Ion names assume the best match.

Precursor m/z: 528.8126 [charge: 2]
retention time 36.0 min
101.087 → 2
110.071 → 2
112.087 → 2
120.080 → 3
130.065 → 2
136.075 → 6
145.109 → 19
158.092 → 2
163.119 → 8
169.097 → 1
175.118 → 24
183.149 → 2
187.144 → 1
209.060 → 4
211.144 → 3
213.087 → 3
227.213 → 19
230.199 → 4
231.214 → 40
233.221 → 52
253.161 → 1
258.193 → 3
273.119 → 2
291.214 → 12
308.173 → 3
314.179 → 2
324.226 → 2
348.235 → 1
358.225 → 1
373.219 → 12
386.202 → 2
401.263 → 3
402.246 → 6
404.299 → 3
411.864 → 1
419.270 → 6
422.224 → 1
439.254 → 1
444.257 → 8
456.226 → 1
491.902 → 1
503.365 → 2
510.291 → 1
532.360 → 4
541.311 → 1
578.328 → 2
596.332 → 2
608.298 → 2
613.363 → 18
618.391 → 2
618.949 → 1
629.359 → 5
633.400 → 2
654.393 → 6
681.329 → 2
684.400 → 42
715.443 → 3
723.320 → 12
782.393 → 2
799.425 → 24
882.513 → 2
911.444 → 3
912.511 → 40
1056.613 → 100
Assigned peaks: imm. R-NH3 = 112.087; whole tag = 145.109; y1-NH3 = 158.092; y1 = 175.118; a1 = 230.199; b1 = 258.193; y2-NH3 = 273.119; int PLI = 324.226; b2 = 373.219; y3-NH3 = 386.202; int PLID = 439.254; b3 = 444.257; b4 = 541.311; y5-NH3 = 596.332; y5 = 613.363; b5 = 654.393; y6 = 684.400; y7-NH3 = 782.393; y7 = 799.425; b7 = 882.513; prec = 1056.613
Top candidate: [+144.1021]-LDAPLIDR - very strong, 99%
Calculated mass: 1055.6097 Da | Precursor mass error: +0.9 ppm | Intensity explained: 51%

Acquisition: The study covers Triticum aestivum and Triticum turgidum subsp. durum. Flour extracted with 50% 1-propanol/Tris/DTT (total extractable protein), acetone precipitation, trypsin digestion, iTRAQ 4-plex labelling, high-pH RP fractionation into 12 fractions, nanoLC on PepMap C18 with Q Exactive HF DDA. Experimental condition: material: wholemeal flour (grain); extract: total extractable protein (50% 1-propanol, Tris-HCl, DTT), tryptic peptides; itraq mix: control cultivar (114, 116) and ATI-silenced line (115, 117). enzyme=trypsin. Instrument | Q Exactive HF.